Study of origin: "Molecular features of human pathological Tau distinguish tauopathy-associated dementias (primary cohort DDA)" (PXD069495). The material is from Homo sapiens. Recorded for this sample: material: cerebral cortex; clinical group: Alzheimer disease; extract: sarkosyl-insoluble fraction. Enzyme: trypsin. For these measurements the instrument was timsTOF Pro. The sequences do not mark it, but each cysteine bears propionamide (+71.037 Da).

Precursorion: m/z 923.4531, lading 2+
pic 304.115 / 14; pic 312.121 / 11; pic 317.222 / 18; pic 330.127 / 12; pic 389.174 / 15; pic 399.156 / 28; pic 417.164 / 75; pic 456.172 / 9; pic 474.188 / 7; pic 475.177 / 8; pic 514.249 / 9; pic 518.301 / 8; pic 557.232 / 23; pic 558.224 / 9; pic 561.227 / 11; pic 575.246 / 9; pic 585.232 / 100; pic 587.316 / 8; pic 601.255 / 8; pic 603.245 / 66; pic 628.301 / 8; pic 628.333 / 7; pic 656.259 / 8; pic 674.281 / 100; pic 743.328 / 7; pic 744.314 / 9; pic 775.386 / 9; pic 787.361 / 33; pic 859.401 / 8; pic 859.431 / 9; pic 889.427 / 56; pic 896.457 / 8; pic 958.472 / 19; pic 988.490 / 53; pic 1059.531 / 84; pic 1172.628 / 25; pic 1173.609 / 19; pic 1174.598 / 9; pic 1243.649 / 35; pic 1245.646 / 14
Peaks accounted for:
* 317.222 = y3 +AVK
* 889.427 = y8
* 988.490 = y9 +V
* 1059.531 = y10 +A
* 1172.628 = y11 +L
* 1243.649 = y12 +A
* 330.127 = b3 +[+42.0106]-ATD
* 417.164 = b4 +S
* 603.245 = b5 +W
* 674.281 = b6 +A
* 787.361 = b7 +L
* 628.333 = y6-NH3
* 312.121 = b3-H2O
* 399.156 = b4-H2O
* 585.232 = b5-H2O
* 656.259 = b6-H2O
* 575.246 = a5
* 304.115 = int(TDS)
Putative IDs:
* [+42.0106]-ATDSWALAVDEQEAAVK (secure, 99%)
Calculated mass: 1844.8792 Da; Mass error: +6.7 ppm; Intensity explained: 76%; Bond coverage: 8 of 16; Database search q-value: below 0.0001; From protein: ATP-dependent RNA helicase DDX19A (DDX19A, Q9NUU7); Protein positions: 2-18; Taxon: Homo sapiens; Stretches of unproven order: A1-D3, D10-A14, A15-K17